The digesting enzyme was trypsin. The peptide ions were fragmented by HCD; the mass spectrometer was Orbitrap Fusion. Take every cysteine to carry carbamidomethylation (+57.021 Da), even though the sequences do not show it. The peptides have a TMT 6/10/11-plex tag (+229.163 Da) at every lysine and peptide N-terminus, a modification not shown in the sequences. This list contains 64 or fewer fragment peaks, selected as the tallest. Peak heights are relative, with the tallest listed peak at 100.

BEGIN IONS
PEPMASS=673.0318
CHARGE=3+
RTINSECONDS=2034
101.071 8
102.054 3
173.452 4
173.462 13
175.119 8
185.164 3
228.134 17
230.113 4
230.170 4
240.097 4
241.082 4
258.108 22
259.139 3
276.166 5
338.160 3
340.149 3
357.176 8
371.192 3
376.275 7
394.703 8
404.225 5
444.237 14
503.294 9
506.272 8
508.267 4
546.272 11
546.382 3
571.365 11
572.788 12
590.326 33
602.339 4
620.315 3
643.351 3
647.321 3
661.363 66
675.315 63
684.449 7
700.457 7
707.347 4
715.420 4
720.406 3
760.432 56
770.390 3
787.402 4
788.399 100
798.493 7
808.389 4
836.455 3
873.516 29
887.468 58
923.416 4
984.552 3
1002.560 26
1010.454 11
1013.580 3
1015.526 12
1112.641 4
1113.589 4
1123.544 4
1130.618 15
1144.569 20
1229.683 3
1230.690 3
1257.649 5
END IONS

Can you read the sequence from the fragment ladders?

The precursor ion (m/z 673.0318, charge 3+) has a neutral mass of 2016.074 Da.

The y-ion series, read from the C-terminus, with a start of 19.018 (water plus a proton):
y1 175.119: +156.101 = R
y2 276.166: +101.047 = T
y3 404.225: +128.059 = Q
y4 503.294: +99.069 = V
y5 590.326: +87.032 = S
y6 661.363: +71.037 = A
y7 760.432: +99.069 = V
y8 873.516: +113.084 = L/I
y9 1002.560: +129.044 = E
y10 1130.618: +128.058 = Q
y11 1229.683: +99.065 = V
Taking the last y ion from MH+ leaves 787.40 = a stretch of undetermined residues

Here is the b series, read from the N-terminus and starting from a proton (1.007):
b 546.272: +545.265 = a stretch of undetermined residues
b 675.315: +129.043 = E
b 788.399: +113.084 = L/I
b 887.468: +99.069 = V
b 1015.526: +128.058 = Q
b 1144.569: +129.043 = E
b 1257.649: +113.080 = L/I

Together the steps give <gap 545.265>ELVQELVASVQTR, with each open stretch written as its mass. Leu and Ile weigh the same, so both are written L.

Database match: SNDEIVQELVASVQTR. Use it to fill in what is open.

545.265 = (+229.16)-SND (calculated 545.265)
The peptide's calculated mass is 2016.069 Da.

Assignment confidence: 99%
Peak labels: 788.399 -> b_5, 661.363 -> y_6, 675.315 -> b_4, 887.468 -> b_6, 760.432 -> y_7, 590.326 -> y_5, 873.516 -> y_8, 1002.560 -> y_9, 258.108 -> int. QE, 1144.569 -> b_8, 228.134 -> int. VQ, 1130.618 -> y_10, 1015.526 -> b_7, 546.272 -> b_3, 503.294 -> y_4, 357.176 -> int. VQE, 175.119 -> y_1, 101.071 -> Imm-Q, 404.225 -> y_3, 1257.649 -> b_9, 276.166 -> y_2, 1113.589 -> y_10-NH3, 230.113 -> int. QT, 230.170 -> intact tag, 240.097 -> int. QE-H2O, 643.351 -> y_6-H2O, 647.321 -> a_4, 984.552 -> y_9-H2O, 1230.690 -> y_11 iso1, 102.054 -> Imm-E, 371.192 -> int. QEL, 1229.683 -> y_11, 770.390 -> b_5-H2O, 259.139 -> y_2-NH3